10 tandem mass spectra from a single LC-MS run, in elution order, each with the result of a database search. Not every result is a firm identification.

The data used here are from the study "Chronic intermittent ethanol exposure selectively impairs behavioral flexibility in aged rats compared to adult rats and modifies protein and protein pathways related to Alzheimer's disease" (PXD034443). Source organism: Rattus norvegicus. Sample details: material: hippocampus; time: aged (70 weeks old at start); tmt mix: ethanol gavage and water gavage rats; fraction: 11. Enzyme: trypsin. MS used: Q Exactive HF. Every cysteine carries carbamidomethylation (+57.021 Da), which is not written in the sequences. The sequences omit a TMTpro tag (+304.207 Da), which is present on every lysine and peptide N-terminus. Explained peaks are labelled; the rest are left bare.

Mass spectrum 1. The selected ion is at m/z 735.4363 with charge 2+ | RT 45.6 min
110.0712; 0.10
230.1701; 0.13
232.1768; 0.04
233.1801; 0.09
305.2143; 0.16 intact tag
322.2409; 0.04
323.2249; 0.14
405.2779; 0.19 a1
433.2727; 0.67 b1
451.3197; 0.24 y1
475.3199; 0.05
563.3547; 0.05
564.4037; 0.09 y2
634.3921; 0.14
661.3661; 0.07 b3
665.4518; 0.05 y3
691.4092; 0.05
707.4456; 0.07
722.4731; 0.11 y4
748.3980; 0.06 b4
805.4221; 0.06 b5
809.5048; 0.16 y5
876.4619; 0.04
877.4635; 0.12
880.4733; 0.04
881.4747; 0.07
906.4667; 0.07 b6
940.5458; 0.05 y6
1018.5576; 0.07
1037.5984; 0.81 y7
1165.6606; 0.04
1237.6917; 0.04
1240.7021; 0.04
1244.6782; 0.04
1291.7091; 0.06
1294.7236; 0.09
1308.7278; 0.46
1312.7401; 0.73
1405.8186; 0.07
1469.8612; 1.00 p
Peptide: QPMSGTLK (confidence 99%)
Residues the ladder does not order: none

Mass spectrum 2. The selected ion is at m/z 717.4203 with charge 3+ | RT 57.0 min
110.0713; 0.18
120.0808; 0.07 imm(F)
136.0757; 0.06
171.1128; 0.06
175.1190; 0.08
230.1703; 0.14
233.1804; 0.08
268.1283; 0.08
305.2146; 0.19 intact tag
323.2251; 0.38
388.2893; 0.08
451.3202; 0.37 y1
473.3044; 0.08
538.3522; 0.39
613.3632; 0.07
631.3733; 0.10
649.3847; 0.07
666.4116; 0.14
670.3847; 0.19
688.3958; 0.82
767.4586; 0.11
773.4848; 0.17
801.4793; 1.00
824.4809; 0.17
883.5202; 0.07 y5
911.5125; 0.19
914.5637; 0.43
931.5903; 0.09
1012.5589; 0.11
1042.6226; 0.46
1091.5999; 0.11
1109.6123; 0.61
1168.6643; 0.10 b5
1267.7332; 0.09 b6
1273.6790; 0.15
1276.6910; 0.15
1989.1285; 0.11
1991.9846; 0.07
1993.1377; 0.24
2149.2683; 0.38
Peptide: CKDGVVFGVEK (confidence 90%)
Residues the ladder does not order: C1-V5, F7-E10

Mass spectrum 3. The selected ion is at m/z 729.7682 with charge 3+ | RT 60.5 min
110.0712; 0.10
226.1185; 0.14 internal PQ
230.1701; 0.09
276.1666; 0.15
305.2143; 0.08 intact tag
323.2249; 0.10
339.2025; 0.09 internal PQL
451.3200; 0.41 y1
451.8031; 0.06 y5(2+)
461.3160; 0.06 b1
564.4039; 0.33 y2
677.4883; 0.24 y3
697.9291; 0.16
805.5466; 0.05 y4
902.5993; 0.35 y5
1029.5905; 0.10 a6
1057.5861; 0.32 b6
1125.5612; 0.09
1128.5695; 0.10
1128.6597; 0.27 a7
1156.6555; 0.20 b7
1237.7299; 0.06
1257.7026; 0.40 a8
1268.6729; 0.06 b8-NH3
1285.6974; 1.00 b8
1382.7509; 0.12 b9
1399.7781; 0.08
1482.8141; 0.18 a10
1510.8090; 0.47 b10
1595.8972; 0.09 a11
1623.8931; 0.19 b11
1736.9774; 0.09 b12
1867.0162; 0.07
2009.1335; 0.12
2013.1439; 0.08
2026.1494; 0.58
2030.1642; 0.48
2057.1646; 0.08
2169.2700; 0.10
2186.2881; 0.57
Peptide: RPWQGQVEPQLLK (confidence 99%)
Residues the ladder does not order: P2-Q6

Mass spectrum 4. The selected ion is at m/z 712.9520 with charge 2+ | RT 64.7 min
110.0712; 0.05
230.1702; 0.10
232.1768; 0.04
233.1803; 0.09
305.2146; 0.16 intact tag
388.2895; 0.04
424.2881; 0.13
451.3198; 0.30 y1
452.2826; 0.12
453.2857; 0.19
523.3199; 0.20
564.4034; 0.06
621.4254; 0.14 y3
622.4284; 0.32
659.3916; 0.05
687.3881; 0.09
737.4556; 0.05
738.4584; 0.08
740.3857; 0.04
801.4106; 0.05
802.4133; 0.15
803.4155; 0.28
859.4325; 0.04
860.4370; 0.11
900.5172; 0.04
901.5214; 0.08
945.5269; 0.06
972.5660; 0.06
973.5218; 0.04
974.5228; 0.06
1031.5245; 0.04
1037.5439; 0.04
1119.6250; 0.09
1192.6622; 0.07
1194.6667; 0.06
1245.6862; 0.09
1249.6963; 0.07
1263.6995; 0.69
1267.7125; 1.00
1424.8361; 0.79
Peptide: LIGESLGK (confidence 50%); FLSAHLK via the M+1 peak (confidence 5%); LADISLGK (confidence 5%)
More than one peptide fits the precursor and some of the fragments.

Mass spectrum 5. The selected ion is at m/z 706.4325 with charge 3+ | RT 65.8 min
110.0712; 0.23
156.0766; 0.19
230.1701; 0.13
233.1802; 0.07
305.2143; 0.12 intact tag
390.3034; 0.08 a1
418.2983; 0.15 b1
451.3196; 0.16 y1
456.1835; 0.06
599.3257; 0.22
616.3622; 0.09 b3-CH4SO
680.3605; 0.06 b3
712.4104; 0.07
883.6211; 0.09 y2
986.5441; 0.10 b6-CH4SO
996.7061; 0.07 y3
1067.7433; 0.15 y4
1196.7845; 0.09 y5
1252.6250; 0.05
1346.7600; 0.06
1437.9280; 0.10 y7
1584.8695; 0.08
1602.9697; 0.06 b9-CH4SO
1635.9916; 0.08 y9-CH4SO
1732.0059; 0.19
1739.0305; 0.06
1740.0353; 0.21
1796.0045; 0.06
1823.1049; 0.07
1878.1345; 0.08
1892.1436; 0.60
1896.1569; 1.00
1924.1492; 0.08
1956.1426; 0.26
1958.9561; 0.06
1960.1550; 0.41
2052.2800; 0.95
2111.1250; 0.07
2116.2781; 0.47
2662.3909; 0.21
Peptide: LM(ox)DQLEALKK (confidence 90%)
Residues the ladder does not order: M2-D3, Q4-L5

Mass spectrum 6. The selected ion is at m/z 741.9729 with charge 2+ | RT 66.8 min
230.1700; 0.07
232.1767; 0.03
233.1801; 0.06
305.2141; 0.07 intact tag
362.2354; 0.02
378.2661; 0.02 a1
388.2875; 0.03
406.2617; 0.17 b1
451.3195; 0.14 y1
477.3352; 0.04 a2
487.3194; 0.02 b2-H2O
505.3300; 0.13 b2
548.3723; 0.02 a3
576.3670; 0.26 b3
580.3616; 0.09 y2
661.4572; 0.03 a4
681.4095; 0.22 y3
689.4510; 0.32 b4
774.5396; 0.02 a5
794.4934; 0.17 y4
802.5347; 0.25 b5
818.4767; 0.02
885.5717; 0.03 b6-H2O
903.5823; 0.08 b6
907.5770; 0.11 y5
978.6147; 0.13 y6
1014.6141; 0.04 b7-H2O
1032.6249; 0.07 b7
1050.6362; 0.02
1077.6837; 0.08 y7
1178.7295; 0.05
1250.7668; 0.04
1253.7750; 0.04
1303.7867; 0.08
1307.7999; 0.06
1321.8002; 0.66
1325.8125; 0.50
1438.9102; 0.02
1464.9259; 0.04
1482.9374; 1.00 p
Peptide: TVALLTEK (confidence 99%)
Residues the ladder does not order: none

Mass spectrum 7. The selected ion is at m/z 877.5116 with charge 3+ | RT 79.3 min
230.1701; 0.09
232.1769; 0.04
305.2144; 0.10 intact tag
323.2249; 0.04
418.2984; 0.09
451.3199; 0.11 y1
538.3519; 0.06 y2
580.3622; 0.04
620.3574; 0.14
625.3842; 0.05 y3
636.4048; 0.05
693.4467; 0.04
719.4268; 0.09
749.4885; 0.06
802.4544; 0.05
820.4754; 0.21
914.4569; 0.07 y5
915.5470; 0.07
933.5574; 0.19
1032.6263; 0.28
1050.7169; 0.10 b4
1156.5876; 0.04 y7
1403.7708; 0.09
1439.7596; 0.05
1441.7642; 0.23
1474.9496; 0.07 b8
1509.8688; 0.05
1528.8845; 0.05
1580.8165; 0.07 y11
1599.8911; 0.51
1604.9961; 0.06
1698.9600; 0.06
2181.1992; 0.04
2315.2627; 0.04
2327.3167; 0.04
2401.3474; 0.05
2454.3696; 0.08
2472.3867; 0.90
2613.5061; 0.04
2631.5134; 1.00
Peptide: VTLKPVLDEICESSK (confidence 90%)
Residues the ladder does not order: V1-K4, P5-D8, E9-I10, C11-E12

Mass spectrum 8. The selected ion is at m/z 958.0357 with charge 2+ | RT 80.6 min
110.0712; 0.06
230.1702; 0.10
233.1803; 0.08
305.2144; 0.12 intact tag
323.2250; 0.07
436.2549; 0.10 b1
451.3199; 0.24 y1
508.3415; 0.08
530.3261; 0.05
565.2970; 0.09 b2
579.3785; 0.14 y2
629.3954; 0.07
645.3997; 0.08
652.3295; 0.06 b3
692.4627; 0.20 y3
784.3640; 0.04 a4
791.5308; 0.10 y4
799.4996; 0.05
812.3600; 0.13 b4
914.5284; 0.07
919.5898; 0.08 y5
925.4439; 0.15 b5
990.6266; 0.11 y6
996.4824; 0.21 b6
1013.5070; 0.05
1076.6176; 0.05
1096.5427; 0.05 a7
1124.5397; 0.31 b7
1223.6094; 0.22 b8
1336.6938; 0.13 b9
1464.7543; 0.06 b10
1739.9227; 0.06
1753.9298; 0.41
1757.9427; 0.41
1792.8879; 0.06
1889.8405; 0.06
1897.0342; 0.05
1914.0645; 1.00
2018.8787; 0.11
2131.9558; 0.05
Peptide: MESCLAQVLQK (confidence 99%)
Residues the ladder does not order: none

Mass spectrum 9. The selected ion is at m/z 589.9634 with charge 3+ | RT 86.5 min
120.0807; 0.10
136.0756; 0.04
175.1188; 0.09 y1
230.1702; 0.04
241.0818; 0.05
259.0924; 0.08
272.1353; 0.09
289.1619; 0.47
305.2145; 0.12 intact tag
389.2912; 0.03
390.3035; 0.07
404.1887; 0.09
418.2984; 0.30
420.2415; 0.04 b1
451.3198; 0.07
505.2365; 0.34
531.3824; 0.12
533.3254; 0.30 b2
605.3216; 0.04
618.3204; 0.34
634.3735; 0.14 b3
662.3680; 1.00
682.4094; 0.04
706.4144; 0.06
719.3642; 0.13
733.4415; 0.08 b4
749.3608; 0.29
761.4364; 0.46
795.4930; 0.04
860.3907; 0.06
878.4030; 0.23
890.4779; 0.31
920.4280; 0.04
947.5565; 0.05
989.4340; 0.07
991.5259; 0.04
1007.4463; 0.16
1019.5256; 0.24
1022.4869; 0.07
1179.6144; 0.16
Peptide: DITVEDMNELER (confidence 90%)
Residues the ladder does not order: E5-E11

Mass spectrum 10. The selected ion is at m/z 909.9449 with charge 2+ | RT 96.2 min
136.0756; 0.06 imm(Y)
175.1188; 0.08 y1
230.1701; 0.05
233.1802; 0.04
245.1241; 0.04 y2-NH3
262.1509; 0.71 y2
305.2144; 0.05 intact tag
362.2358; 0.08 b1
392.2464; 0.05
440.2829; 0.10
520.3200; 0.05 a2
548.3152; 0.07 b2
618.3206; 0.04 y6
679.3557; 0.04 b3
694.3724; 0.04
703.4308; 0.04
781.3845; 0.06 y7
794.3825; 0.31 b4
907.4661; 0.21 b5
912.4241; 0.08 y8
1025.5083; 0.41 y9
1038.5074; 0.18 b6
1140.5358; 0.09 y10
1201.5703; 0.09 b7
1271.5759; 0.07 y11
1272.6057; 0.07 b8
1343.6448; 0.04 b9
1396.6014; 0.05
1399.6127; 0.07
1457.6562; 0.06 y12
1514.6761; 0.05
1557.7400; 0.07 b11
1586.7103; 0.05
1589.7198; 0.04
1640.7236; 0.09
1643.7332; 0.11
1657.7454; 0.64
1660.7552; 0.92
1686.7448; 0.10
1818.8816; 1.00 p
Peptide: GWMDIMYAAVDSR (confidence 99%)
Residues the ladder does not order: V10-D11